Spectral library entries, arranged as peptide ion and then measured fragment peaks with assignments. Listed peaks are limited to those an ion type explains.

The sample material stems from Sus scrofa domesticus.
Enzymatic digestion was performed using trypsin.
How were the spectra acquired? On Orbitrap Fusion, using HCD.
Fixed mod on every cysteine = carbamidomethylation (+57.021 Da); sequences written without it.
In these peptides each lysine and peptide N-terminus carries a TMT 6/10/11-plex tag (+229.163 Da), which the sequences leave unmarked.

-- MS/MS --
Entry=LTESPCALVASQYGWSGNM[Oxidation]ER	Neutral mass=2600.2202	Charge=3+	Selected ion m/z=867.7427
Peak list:
m/z = 101.0708, abundance = 9, annotation = immonium Q
m/z = 136.0754, abundance = 10, annotation = immonium Y
m/z = 159.0915, abundance = 7, annotation = immonium W
m/z = 175.1186, abundance = 21, annotation = y1
m/z = 230.1698, abundance = 100, annotation = whole tag
m/z = 315.2589, abundance = 26, annotation = a1
m/z = 343.2538, abundance = 28, annotation = b1
m/z = 558.2640, abundance = 7, annotation = y5-CH4SO
m/z = 573.3436, abundance = 19, annotation = b3
m/z = 622.2615, abundance = 9, annotation = y5
m/z = 642.3652, abundance = 11, annotation = b4-H2O
m/z = 645.2941, abundance = 10, annotation = y6-CH4SO
m/z = 660.3755, abundance = 54, annotation = b4
m/z = 709.2925, abundance = 14, annotation = y6
m/z = 888.3932, abundance = 30, annotation = y8-CH4SO
m/z = 895.3652, abundance = 7, annotation = y7
m/z = 917.4562, abundance = 19, annotation = b6
m/z = 952.3910, abundance = 15, annotation = y8
m/z = 960.4996, abundance = 9, annotation = a7
m/z = 988.4948, abundance = 49, annotation = b7
m/z = 1051.4584, abundance = 18, annotation = y9-CH4SO
m/z = 1101.5782, abundance = 27, annotation = b8
m/z = 1266.5543, abundance = 7, annotation = y11-CH4SO
Confidence in the match: 99%

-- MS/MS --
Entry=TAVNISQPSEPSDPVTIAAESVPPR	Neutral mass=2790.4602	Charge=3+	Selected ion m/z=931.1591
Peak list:
m/z = 101.0707, abundance = 7, annotation = immonium Q
m/z = 102.0549, abundance = 6, annotation = immonium E
m/z = 175.1185, abundance = 33, annotation = y1
m/z = 230.1698, abundance = 100, annotation = whole tag
m/z = 272.1718, abundance = 7, annotation = y2
m/z = 280.1651, abundance = 11, annotation = internal PVT-H2O
m/z = 282.1084, abundance = 6, annotation = internal PSD-H2O
m/z = 296.1237, abundance = 23, annotation = internal PSE-H2O
m/z = 298.1752, abundance = 8, annotation = internal PVT
m/z = 300.1187, abundance = 23, annotation = internal PSD
m/z = 314.1340, abundance = 14, annotation = internal PSE
m/z = 331.2182, abundance = 13, annotation = b1
m/z = 352.1976, abundance = 10, annotation = y3-NH3
m/z = 369.2240, abundance = 53, annotation = y3
m/z = 402.2547, abundance = 18, annotation = b2
m/z = 473.3279, abundance = 14, annotation = a3
m/z = 501.3225, abundance = 24, annotation = b3
m/z = 555.3247, abundance = 10, annotation = y5
m/z = 587.3724, abundance = 6, annotation = a4
m/z = 613.2451, abundance = 13, annotation = internal PSEPSD
m/z = 615.3658, abundance = 85, annotation = b4
m/z = 684.3666, abundance = 11, annotation = y6
m/z = 728.4499, abundance = 41, annotation = b5
m/z = 755.4031, abundance = 10, annotation = y7
m/z = 797.4705, abundance = 27, annotation = b6-H2O
m/z = 815.4816, abundance = 29, annotation = b6
m/z = 826.4401, abundance = 37, annotation = y8
m/z = 915.5453, abundance = 11, annotation = a7
m/z = 925.5292, abundance = 31, annotation = b7-H2O
m/z = 939.5236, abundance = 14, annotation = y9
m/z = 943.5400, abundance = 55, annotation = b7
m/z = 1040.5712, abundance = 26, annotation = y10
m/z = 1236.6918, abundance = 47, annotation = y12
m/z = 1256.6635, abundance = 11, annotation = b10
m/z = 1535.7957, abundance = 12, annotation = y15
Confidence in the match: 99%

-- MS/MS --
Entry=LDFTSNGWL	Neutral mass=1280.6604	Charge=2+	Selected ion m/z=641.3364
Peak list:
m/z = 120.0807, abundance = 29, annotation = immonium F
m/z = 132.1018, abundance = 3, annotation = y1
m/z = 159.0915, abundance = 100, annotation = immonium W
m/z = 184.0724, abundance = 2, annotation = internal SN-H2O
m/z = 202.0817, abundance = 3, annotation = internal SN
m/z = 216.1130, abundance = 5, annotation = internal GW-CO
m/z = 230.1700, abundance = 31, annotation = whole tag
m/z = 244.1079, abundance = 6, annotation = internal GW
m/z = 259.1042, abundance = 2, annotation = internal SNG
m/z = 315.2590, abundance = 7, annotation = a1
m/z = 318.1792, abundance = 2, annotation = y2
m/z = 343.2540, abundance = 14, annotation = b1
m/z = 458.2807, abundance = 41, annotation = b2
m/z = 577.3539, abundance = 6, annotation = a3
m/z = 605.3487, abundance = 23, annotation = b3
m/z = 678.4018, abundance = 4, annotation = a4
m/z = 706.3953, abundance = 18, annotation = b4
m/z = 765.4337, abundance = 5, annotation = a5
m/z = 775.4172, abundance = 11, annotation = b5-H2O
m/z = 793.4266, abundance = 14, annotation = b5
m/z = 879.4734, abundance = 5, annotation = a6
m/z = 889.4601, abundance = 5, annotation = b6-H2O
m/z = 907.4692, abundance = 19, annotation = b6
m/z = 936.4938, abundance = 5, annotation = a7
m/z = 946.4824, abundance = 5, annotation = b7-H2O
m/z = 964.4901, abundance = 30, annotation = b7
Confidence in the match: 99%